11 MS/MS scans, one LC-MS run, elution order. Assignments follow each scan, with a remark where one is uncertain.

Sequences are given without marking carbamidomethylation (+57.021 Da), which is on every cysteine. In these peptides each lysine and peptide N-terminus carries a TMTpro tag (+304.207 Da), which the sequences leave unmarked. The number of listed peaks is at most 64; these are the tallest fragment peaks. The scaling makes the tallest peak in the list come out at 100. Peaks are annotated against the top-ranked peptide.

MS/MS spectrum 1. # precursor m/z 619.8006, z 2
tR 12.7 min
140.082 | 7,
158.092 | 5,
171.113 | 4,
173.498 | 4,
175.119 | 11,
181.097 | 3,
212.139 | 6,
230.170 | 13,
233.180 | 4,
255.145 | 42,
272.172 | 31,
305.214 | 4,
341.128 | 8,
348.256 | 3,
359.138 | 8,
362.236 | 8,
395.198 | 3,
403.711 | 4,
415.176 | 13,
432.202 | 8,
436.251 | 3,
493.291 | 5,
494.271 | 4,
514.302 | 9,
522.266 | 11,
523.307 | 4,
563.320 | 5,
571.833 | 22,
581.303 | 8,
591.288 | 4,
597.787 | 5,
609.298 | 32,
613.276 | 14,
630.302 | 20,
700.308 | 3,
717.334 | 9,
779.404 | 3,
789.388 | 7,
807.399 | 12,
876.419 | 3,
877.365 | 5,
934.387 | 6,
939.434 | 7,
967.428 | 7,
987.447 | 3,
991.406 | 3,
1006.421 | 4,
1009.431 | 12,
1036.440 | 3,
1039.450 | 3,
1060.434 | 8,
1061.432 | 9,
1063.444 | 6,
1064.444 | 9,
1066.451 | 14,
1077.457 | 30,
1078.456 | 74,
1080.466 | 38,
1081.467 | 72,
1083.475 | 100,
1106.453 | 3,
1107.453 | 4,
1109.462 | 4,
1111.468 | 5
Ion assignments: {"175.119": "y1", "272.172": "y2", "432.202": "y3", "630.302": "y5", "717.334": "y6", "877.365": "y7", "362.236": "b1", "522.266": "b2", "609.298": "b3", "807.399": "b5", "967.428": "b6", "158.092": "y1-NH3", "255.145": "y2-NH3", "415.176": "y3-NH3", "613.276": "y5-NH3", "700.308": "y6-NH3", "591.288": "b3-H2O", "789.388": "b5-H2O", "494.271": "a2", "581.303": "a3", "779.404": "a5", "939.434": "a6", "341.128": "int. PTC-H2O", "359.138": "int. PTC", "305.214": "cleaved tag"}
Plausible peptides:
1. GCSPTCPR 99%
Modified residues: only the fixed ones
Share of listed intensity explained: 35%
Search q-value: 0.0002
Order not fixed by the main ion series: P4-T5

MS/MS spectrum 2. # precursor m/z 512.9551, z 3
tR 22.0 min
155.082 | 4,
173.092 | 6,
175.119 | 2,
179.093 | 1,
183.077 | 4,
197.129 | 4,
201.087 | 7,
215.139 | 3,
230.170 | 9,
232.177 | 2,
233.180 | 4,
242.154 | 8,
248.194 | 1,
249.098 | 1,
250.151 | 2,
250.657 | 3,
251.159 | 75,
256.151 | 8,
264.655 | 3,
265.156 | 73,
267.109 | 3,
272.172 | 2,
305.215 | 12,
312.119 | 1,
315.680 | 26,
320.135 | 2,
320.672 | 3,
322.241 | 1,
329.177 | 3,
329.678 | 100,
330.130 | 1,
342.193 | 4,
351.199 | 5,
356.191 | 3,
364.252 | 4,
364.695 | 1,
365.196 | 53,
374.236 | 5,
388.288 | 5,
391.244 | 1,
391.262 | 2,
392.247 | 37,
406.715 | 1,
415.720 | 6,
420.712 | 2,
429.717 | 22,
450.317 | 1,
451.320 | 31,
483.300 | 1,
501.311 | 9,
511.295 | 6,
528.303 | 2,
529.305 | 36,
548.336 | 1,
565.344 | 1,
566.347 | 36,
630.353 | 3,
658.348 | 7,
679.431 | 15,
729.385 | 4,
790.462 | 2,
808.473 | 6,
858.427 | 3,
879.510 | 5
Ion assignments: {"451.320": "y1", "566.347": "y2", "679.431": "y3", "808.473": "y4", "879.510": "y5", "392.247": "b1", "529.305": "b2", "265.156": "b2++", "658.348": "b3", "329.678": "b3++", "729.385": "b4", "365.196": "b4++", "858.427": "b5", "429.717": "b5++", "548.336": "y2-H2O", "790.462": "y4-H2O", "511.295": "b2-H2O", "256.151": "b2-H2O++", "320.672": "b3-H2O++", "356.191": "b4-H2O++", "420.712": "b5-H2O++", "364.252": "a1", "501.311": "a2", "630.353": "a3", "173.092": "int. EA-CO", "183.077": "int. EA-H2O", "201.087": "int. EA", "249.098": "int. HE-H2O", "267.109": "int. HE", "312.119": "int. EAE-H2O", "330.130": "int. EAE", "305.215": "cleaved tag"}
Plausible peptides:
1. SHEAELDK 99%
Modified residues: only the fixed ones
Share of listed intensity explained: 73%
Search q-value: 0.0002
Order not fixed by the main ion series: none

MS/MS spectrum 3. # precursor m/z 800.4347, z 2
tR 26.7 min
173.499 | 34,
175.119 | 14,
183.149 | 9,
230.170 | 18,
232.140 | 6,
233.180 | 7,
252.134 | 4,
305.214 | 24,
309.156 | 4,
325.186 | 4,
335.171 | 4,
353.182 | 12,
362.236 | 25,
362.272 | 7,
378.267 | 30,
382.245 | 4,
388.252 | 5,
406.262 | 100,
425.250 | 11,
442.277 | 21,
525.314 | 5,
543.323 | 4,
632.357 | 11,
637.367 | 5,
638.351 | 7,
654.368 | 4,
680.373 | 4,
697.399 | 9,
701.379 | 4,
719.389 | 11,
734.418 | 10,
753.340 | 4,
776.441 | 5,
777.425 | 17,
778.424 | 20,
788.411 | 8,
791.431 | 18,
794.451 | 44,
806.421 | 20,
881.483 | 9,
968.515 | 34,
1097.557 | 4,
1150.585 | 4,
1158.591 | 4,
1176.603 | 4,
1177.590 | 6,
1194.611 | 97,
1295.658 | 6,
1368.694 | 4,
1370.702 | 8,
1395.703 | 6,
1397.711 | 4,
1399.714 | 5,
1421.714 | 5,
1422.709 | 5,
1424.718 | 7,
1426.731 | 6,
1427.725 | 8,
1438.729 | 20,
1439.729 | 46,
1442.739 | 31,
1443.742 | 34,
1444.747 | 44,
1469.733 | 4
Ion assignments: {"175.119": "y1", "232.140": "y2", "442.277": "y4", "543.323": "y5", "697.399": "y7", "794.451": "y8", "881.483": "y9", "968.515": "y10", "1097.557": "y11", "1194.611": "y12", "406.262": "b1", "632.357": "b3", "719.389": "b4", "806.421": "b5", "1158.591": "b9", "425.250": "y4-NH3", "525.314": "y5-H2O", "680.373": "y7-NH3", "776.441": "y8-H2O", "777.425": "y8-NH3", "1176.603": "y12-H2O", "1177.590": "y12-NH3", "701.379": "b4-H2O", "788.411": "b5-H2O", "378.267": "a1", "778.424": "a5", "791.431": "p-H2O++", "252.134": "int. PPG", "353.182": "int. PPGT", "305.214": "cleaved tag"}
Plausible peptides:
1. TPESSPPGTPIGR 99%
Modified residues: only the fixed ones
Share of listed intensity explained: 58%
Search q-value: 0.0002
Order not fixed by the main ion series: P7-G8, P10-I11

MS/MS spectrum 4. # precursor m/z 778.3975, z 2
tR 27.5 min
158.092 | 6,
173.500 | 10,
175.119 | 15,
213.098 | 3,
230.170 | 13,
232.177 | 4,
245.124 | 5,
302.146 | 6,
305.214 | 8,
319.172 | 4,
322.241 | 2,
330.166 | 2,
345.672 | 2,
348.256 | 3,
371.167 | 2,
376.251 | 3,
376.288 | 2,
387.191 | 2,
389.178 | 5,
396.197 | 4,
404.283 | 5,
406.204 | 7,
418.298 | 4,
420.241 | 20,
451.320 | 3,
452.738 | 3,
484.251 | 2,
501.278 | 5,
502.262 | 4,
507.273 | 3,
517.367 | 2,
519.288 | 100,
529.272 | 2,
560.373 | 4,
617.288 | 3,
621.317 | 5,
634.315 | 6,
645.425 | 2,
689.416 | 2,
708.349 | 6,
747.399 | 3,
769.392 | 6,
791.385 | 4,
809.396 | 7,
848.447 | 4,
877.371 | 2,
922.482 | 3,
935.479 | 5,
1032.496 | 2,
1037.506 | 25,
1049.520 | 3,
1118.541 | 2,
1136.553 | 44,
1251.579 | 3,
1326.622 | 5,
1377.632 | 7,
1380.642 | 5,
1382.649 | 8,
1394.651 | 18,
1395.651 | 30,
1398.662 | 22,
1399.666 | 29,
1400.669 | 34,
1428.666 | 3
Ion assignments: {"175.119": "y1", "319.172": "y3", "406.204": "y4", "519.288": "y5", "634.315": "y6", "747.399": "y7", "848.447": "y8", "935.479": "y9", "1049.520": "y10", "1136.553": "y11", "420.241": "b1", "507.273": "b2", "621.317": "b3", "708.349": "b4", "809.396": "b5", "922.482": "b6", "1037.506": "b7", "158.092": "y1-NH3", "245.124": "y2-NH3", "302.146": "y3-NH3", "389.178": "y4-NH3", "501.278": "y5-H2O", "502.262": "y5-NH3", "617.288": "y6-NH3", "1032.496": "y10-NH3", "1118.541": "y11-H2O", "791.385": "b5-H2O", "769.392": "p-H2O++", "330.166": "int. TLD", "305.214": "cleaved tag"}
Plausible peptides:
1. DSNSTLDLSGSR 99%
Modified residues: only the fixed ones
Share of listed intensity explained: 57%
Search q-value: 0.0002
Order not fixed by the main ion series: G10-S11

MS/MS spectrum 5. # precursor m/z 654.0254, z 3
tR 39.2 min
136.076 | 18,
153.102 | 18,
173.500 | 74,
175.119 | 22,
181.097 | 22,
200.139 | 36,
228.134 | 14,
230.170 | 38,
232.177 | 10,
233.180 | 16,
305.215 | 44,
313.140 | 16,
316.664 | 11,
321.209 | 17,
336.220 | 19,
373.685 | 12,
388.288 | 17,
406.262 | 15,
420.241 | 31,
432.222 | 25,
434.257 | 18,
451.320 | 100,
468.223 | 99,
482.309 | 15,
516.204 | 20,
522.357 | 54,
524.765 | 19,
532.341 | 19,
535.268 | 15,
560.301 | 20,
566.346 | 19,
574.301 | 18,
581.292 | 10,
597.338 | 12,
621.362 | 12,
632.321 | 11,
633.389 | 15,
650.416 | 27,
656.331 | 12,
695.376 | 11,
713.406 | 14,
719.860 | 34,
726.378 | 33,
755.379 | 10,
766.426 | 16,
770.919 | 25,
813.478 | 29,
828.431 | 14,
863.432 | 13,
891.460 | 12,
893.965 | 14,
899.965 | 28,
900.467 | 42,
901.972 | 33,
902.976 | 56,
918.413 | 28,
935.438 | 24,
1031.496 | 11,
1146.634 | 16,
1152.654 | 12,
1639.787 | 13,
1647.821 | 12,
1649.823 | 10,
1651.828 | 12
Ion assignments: {"451.320": "y1", "522.357": "y2", "650.416": "y3", "813.478": "y4", "713.406": "y9++", "770.919": "y10++", "420.241": "b1", "535.268": "b2", "935.438": "b5", "468.223": "b5++", "524.765": "b6++", "574.301": "b7++", "719.860": "b9++", "755.379": "b10++", "633.389": "y3-NH3", "918.413": "b5-NH3", "1031.496": "b6-NH3", "516.204": "int. DRED", "136.076": "imm(Y)", "305.215": "cleaved tag"}
Plausible peptides:
1. DDREDLVYQAK 99%
Modified residues: only the fixed ones
Share of listed intensity explained: 42%
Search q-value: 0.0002
Order not fixed by the main ion series: R3-D5

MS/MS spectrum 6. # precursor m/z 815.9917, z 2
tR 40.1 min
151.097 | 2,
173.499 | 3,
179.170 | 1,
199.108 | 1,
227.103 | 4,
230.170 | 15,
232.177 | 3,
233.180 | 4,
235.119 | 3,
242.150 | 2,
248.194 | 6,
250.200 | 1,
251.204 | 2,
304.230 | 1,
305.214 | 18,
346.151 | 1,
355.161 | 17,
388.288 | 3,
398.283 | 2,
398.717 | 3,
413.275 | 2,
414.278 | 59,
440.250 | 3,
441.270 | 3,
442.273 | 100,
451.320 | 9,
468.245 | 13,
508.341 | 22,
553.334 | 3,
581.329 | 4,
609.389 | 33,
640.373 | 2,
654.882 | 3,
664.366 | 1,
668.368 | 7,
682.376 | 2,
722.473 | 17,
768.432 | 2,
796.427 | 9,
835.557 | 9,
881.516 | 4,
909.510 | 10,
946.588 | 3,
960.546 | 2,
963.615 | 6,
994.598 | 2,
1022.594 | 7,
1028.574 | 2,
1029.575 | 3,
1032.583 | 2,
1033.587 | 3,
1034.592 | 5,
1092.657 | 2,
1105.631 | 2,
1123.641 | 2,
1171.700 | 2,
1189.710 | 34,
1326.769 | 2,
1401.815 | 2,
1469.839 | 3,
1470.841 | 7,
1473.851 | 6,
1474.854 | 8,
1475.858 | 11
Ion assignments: {"451.320": "y1", "609.389": "y3", "722.473": "y4", "835.557": "y5", "1092.657": "y7", "1189.710": "y8", "442.273": "b1", "796.427": "b4", "398.717": "b4++", "909.510": "b5", "1022.594": "b6", "946.588": "y6-H2O", "1171.700": "y8-H2O", "414.278": "a1", "768.432": "a4", "881.516": "a5", "994.598": "a6", "355.161": "int. PQE", "468.245": "int. PQEL", "581.329": "int. PQELL", "305.214": "cleaved tag"}
Plausible peptides:
1. HPQELLASK 75%
2. HPEQLLASK 25%

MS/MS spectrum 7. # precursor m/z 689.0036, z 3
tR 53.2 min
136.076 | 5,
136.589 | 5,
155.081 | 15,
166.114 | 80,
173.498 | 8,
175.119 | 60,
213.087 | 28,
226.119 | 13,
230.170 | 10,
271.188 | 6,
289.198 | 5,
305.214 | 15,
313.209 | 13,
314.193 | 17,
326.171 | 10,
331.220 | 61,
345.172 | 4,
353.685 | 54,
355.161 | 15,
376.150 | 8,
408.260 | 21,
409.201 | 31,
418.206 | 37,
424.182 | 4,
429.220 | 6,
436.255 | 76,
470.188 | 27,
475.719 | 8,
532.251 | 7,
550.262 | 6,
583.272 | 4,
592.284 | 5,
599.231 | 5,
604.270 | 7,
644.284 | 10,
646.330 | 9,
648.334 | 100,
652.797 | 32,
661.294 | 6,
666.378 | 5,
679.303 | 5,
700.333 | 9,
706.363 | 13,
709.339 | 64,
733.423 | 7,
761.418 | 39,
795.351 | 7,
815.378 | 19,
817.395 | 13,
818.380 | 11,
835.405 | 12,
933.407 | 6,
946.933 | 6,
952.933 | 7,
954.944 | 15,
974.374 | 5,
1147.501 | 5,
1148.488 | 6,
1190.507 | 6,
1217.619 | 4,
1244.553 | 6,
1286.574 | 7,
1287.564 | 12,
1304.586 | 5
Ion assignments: {"175.119": "y1", "331.220": "y2", "166.114": "y2++", "706.363": "y5", "353.685": "y5++", "835.405": "y6", "418.206": "y6++", "475.719": "y7++", "604.270": "y10++", "1304.586": "y11", "652.797": "y11++", "709.339": "y12++", "815.378": "y14++", "436.255": "b1", "648.334": "b3", "761.418": "b4", "313.209": "y2-H2O", "314.193": "y2-NH3", "429.220": "y3-NH3", "592.284": "y4-NH3", "345.172": "y5-NH3++", "817.395": "y6-H2O", "818.380": "y6-NH3", "409.201": "y6-H2O++", "933.407": "y7-NH3", "1190.507": "y10-NH3", "1286.574": "y11-H2O", "1287.564": "y11-NH3", "644.284": "y11-NH3++", "700.333": "y12-H2O++", "408.260": "a1", "733.423": "a4", "155.081": "int. PG", "213.087": "int. PD", "226.119": "int. PGA", "326.171": "int. PDL", "355.161": "int. PGAE", "376.150": "int. PYD", "470.188": "int. PGAED", "532.251": "int. PYDR", "599.231": "int. PGAEDE", "136.076": "imm(Y)", "305.214": "cleaved tag"}
Plausible peptides:
1. MPDLPGAEDEPYDRR 99%
Modified residues: only the fixed ones
Share of listed intensity explained: 88%
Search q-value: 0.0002
Order not fixed by the main ion series: P2-D3, G6-E8, P11-D13

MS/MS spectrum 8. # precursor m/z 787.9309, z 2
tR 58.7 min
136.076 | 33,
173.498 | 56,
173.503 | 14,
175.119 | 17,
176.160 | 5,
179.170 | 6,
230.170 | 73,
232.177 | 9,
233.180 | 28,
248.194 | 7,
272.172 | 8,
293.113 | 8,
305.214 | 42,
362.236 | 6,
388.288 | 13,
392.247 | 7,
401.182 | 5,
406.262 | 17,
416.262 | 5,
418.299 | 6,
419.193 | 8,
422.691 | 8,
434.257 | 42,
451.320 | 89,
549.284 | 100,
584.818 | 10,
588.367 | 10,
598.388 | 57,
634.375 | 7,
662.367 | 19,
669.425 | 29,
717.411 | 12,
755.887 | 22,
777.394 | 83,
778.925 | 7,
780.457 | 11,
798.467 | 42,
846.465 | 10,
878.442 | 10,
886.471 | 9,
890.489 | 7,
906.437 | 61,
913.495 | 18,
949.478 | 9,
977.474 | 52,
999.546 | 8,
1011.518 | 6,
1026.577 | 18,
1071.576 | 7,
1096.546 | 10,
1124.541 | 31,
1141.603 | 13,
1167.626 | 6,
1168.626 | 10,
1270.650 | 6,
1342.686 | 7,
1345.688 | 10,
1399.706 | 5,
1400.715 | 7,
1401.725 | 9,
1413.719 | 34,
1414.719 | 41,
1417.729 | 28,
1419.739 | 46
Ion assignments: {"451.320": "y1", "598.388": "y2", "669.425": "y3", "798.467": "y4", "913.495": "y5", "1026.577": "y6", "1141.603": "y7", "434.257": "b1", "549.284": "b2", "662.367": "b3", "777.394": "b4", "906.437": "b5", "977.474": "b6", "1124.541": "b7", "780.457": "y4-H2O", "406.262": "a1", "634.375": "a3", "878.442": "a5", "949.478": "a6", "1096.546": "a7", "778.925": "p-H2O++", "305.214": "cleaved tag"}
Plausible peptides:
1. EDLDEAFK 99%
Modified residues: only the fixed ones
Share of listed intensity explained: 55%
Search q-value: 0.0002
Order not fixed by the main ion series: none

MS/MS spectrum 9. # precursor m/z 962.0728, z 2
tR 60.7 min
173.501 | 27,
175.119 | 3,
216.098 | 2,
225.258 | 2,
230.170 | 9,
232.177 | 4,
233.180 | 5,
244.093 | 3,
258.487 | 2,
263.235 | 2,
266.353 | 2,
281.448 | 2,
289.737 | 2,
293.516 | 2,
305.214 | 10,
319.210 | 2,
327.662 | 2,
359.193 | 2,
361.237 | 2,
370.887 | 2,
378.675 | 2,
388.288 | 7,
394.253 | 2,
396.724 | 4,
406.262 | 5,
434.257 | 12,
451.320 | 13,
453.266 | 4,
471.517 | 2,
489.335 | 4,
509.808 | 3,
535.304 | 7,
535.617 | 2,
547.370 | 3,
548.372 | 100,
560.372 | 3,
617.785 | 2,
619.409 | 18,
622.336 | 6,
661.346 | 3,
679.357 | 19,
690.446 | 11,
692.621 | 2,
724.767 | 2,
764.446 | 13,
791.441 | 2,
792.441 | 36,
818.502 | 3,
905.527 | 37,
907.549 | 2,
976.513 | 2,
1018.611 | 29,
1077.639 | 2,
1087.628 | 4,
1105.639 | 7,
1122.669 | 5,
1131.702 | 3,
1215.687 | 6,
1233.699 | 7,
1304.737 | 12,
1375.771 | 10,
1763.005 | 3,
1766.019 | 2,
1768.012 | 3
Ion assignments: {"451.320": "y1", "548.372": "y2", "619.409": "y3", "690.446": "y4", "818.502": "y5", "1131.702": "y8", "434.257": "b1", "535.304": "b2", "622.336": "b3", "679.357": "b4", "792.441": "b5", "905.527": "b6", "1018.611": "b7", "1105.639": "b8", "1233.699": "b9", "1304.737": "b10", "1375.771": "b11", "661.346": "b4-H2O", "1087.628": "b8-H2O", "1215.687": "b9-H2O", "406.262": "a1", "764.446": "a5", "1077.639": "a8", "216.098": "int. SQ", "359.193": "int. TSGI", "305.214": "cleaved tag"}
Plausible peptides:
1. ETSGIILSQAAPK 99%
Modified residues: only the fixed ones
Share of listed intensity explained: 74%
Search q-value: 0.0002
Order not fixed by the main ion series: none

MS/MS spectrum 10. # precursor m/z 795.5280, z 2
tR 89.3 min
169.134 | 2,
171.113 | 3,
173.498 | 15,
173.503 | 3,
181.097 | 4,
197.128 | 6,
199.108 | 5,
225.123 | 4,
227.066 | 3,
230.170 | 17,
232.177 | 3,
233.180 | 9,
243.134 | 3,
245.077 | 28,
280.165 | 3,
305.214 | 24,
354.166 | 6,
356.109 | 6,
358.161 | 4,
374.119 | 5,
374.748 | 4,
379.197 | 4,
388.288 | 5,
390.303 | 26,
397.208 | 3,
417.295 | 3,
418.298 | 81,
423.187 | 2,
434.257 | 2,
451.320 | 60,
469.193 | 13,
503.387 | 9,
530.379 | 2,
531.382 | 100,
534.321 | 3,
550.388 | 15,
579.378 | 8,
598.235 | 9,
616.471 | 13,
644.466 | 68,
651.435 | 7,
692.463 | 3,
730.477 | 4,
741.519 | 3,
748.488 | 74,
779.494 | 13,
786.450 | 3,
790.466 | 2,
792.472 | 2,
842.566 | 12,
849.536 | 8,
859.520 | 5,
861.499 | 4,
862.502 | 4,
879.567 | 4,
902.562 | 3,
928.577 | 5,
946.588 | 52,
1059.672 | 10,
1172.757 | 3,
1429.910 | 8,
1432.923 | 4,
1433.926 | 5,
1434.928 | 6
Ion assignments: {"451.320": "y1", "550.388": "y2", "651.435": "y3", "748.488": "y4", "374.748": "y4++", "849.536": "y5", "946.588": "y6", "1059.672": "y7", "1172.757": "y8", "418.298": "b1", "531.382": "b2", "644.466": "b3", "741.519": "b4", "842.566": "b5", "730.477": "y4-H2O", "928.577": "y6-H2O", "390.303": "a1", "503.387": "a2", "616.471": "a3", "171.113": "int. PT-CO", "181.097": "int. PT-H2O", "199.108": "int. PT", "397.208": "int. PTPT", "305.214": "cleaved tag"}
Plausible peptides:
1. LLLPTPTVK 99%
Modified residues: only the fixed ones
Share of listed intensity explained: 72%
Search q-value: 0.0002
Order not fixed by the main ion series: none

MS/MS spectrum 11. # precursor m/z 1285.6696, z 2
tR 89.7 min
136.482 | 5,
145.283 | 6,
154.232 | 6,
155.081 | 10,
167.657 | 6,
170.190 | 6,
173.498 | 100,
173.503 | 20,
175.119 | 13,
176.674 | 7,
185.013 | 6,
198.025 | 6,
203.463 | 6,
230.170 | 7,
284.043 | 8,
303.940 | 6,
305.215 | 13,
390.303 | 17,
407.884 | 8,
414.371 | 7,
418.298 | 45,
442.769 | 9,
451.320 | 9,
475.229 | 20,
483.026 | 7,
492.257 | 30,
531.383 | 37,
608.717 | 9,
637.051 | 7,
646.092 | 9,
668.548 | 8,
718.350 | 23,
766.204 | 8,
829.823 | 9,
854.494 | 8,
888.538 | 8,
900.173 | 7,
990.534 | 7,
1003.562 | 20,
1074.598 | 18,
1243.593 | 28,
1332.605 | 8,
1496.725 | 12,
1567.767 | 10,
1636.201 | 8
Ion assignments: {"175.119": "y1", "492.257": "y4", "718.350": "y6", "1243.593": "y11", "1496.725": "y14", "1567.767": "y15", "418.298": "b1", "531.383": "b2", "888.538": "b5", "1003.562": "b6", "1074.598": "b7", "475.229": "y4-NH3", "390.303": "a1", "155.081": "int. PG", "305.215": "cleaved tag"}
Plausible peptides:
1. ILLEDDAPGVPGEIEPEPGYR 90%
Modified residues: only the fixed ones
Share of listed intensity explained: 48%
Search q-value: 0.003
Order not fixed by the main ion series: L3-D5, P8-V10, P11-E15, P16-E17, P18-Y20

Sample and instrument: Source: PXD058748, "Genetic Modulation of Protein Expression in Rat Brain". This one is from Rattus norvegicus. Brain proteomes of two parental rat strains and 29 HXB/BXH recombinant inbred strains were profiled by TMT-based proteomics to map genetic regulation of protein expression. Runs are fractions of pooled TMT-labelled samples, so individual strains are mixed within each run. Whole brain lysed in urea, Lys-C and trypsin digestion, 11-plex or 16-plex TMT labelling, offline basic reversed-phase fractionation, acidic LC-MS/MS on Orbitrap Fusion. Sample conditions: material: whole brain. enzyme=trypsin. Mass spectrometer Orbitrap Fusion, fragmentation HCD.